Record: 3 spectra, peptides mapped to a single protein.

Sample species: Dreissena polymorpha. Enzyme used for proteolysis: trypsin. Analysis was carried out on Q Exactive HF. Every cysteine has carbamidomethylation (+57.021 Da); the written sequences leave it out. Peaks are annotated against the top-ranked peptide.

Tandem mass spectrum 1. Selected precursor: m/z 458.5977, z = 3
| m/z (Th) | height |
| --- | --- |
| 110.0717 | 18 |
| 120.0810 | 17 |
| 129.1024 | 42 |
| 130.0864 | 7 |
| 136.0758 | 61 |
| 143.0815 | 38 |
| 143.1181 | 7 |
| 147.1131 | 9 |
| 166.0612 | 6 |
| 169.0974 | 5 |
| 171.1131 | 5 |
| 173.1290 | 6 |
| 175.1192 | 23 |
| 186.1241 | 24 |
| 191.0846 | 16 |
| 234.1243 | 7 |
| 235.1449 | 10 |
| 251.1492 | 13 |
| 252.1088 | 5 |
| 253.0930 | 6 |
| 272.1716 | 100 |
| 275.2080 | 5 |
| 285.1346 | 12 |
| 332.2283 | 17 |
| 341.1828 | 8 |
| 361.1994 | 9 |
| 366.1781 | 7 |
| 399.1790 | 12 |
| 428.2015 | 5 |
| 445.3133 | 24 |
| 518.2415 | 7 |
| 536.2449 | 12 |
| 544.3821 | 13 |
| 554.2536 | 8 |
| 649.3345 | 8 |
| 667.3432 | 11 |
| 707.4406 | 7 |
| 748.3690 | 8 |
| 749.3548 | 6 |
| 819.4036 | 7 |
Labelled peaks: 136.0758 (immonium Y); 129.1024 (y1-H2O); 445.3133 (y4); 110.0717 (immonium H); 332.2283 (y3); 251.1492 (b2); 544.3821 (y5); 536.2449 (b5-H2O); 667.3432 (b6); 147.1131 (y1); 649.3345 (b6-H2O); 554.2536 (b5); 707.4406 (y6); 130.0864 (y1-NH3); 366.1781 (b3); 275.2080 (y2)
Ranking: {"LHDTSIYVLGKK": "99%"}

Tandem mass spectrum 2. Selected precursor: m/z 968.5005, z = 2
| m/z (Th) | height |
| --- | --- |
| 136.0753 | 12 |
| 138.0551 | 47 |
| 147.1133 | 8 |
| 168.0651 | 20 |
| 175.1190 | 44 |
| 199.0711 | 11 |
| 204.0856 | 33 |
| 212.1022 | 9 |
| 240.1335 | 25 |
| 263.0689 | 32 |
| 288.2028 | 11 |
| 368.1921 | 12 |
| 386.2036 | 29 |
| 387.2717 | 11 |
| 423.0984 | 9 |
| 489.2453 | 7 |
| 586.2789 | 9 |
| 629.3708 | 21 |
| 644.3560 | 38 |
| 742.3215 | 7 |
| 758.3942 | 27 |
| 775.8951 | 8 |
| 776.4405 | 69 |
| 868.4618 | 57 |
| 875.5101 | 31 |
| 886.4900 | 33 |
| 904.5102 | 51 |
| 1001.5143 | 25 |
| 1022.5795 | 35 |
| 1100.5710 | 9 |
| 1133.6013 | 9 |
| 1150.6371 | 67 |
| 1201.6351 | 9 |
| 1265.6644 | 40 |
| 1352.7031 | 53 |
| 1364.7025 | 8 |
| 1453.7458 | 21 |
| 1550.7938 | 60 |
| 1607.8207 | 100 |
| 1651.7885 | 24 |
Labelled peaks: 1607.8207 (y14); 776.4405 (y6); 1150.6371 (y9); 1550.7938 (y13); 868.4618 (y15++); 1352.7031 (y11); 175.1190 (y1); 1265.6644 (y10); 1022.5795 (y8); 875.5101 (y7); 386.2036 (b4); 629.3708 (y5); 1453.7458 (y12); 368.1921 (b4-H2O); 387.2717 (y3); 288.2028 (y2); 1133.6013 (y9-NH3); 775.8951 (y13++); 489.2453 (VFNQ internal)
Ranking: {"AEKGPTSDQFVFNQVIR": "99%"}
Further peaks fit a co-eluting peptide: M[+15.9949]DCSPNMYHVASEYTVDKNPVWSR (3+), giving 263.0689 (b2); 423.0984 (b3); 644.3560 (y5); 758.3942 (y6); 886.4900 (y7); 1001.5143 (y8); 1201.6351 (y10); 1364.7025 (y11)

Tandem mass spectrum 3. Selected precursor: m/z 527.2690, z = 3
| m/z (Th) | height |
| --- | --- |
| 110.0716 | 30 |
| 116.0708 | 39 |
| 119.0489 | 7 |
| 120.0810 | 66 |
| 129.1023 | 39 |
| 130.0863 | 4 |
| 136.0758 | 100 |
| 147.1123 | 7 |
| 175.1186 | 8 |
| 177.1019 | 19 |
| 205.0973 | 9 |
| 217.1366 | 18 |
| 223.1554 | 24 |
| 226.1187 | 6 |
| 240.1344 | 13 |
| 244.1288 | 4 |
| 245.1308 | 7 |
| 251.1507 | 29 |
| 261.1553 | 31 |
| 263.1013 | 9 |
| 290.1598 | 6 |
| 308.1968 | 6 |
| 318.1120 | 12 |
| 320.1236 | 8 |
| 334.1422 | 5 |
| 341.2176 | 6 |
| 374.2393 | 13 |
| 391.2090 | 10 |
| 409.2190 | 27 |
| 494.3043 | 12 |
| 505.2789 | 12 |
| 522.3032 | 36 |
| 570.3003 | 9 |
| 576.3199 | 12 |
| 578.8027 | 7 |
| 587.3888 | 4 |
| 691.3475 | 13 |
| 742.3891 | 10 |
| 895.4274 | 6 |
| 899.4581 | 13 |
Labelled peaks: 136.0758 (immonium Y); 120.0810 (immonium F); 129.1023 (y1-H2O); 522.3032 (b5); 261.1553 (y2); 110.0716 (immonium H); 251.1507 (b2); 409.2190 (b4); 223.1554 (a2); 177.1019 (GF-CO internal); 217.1366 (MI-CO internal); 691.3475 (y6); 374.2393 (y3); 576.3199 (y5); 494.3043 (a5); 318.1120 (DAM internal); 505.2789 (y4); 742.3891 (b7); 391.2090 (b4-H2O); 263.1013 (FD internal); 205.0973 (GF internal); 320.1236 (GFD internal); 245.1308 (MI internal); 147.1123 (y1); 895.4274 (y8); 334.1422 (FDA internal); 244.1288 (y2-NH3); 130.0863 (y1-NH3)
Ranking: {"HISALYGFDAMINK": "99%"}

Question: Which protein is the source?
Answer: C-type lectin domain-containing protein (DPMN_100969, A0A9D4R7X0).

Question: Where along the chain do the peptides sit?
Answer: AEKGPTSDQFVFNQVIR (80-96), HISALYGFDAMINK (325-338), LHDTSIYVLGKK (389-400).

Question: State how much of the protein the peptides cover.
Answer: Coverage: 43 of 525 residues, 8%.